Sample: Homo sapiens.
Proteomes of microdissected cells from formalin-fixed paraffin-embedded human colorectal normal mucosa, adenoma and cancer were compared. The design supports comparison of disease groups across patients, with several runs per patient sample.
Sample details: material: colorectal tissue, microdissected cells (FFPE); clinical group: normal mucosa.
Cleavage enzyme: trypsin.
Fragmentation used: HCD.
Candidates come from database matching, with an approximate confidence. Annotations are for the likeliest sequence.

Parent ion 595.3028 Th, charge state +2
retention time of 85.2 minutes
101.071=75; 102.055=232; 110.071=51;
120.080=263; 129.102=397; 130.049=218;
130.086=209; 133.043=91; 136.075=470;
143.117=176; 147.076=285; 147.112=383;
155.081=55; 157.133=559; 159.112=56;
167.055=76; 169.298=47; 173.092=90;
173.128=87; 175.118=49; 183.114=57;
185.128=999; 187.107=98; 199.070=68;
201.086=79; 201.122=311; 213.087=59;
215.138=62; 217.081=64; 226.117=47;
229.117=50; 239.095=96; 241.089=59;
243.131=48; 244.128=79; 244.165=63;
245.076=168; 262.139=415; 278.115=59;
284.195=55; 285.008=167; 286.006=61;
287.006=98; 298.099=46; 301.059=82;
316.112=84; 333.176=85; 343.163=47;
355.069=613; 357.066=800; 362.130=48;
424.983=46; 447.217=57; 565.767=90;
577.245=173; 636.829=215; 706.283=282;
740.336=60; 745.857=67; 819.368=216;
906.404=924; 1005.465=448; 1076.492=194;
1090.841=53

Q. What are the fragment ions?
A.
  102.055 Imm-E
  129.102 y1-H2O
  130.086 y1-NH3
  147.112 y1
  157.133 a2
  159.112 internal VS-CO
  173.092 internal EA-CO
  173.128 internal SI-CO
  183.114 internal SI-H2O
  185.128 b2
  187.107 internal VS
  201.086 internal EA
  201.122 internal SI
  215.138 internal IE-CO
  217.081 internal ED-CO
  243.131 internal IE
  244.128 y2-H2O
  245.076 internal ED
  262.139 y2
  284.195 b3
  298.099 internal DEA-H2O
  316.112 internal DEA
  333.176 y3
  577.245 y5
  706.283 y6
  819.368 y7
  906.404 y8
  1005.465 y9
  1076.492 y10

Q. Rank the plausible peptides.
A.
1. IAVSIEDEAN[+0.9840]K (confidence 99%)